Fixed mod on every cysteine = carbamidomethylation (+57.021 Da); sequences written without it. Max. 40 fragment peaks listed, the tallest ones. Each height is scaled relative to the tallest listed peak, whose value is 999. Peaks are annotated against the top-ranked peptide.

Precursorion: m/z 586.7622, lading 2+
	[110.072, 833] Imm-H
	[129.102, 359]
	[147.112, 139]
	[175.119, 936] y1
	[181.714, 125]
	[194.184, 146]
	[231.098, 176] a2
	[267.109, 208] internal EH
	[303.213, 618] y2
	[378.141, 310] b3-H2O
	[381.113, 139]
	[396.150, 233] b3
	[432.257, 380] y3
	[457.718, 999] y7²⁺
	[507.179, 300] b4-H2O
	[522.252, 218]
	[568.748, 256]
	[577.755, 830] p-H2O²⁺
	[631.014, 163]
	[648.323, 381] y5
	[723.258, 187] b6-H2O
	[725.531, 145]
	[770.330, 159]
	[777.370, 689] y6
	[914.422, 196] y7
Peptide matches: {"EEHETDEKR": 0.99}
PTMs: none
Share of listed intensity explained: 80%
Species: Homo sapiens

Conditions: Sampled organism(s): Homo sapiens. The study maps the protein interaction partners of the poorly characterised human protein C3orf33. U2OS cells stably expressing C3orf33 with an N-terminal or C-terminal 3xFlag tag were used for anti-Flag affinity purification followed by mass spectrometry. Experimental condition: strain: U2OS; material: cells; genotype: stable expression of 3xFlag-tagged C3orf33; treatment: anti-Flag affinity purification; medium: DMEM high glucose with 10% FBS; extract: anti-Flag bead eluate (3xFlag peptide competition). The peptides result from digestion with trypsin. Instrument: Q Exactive.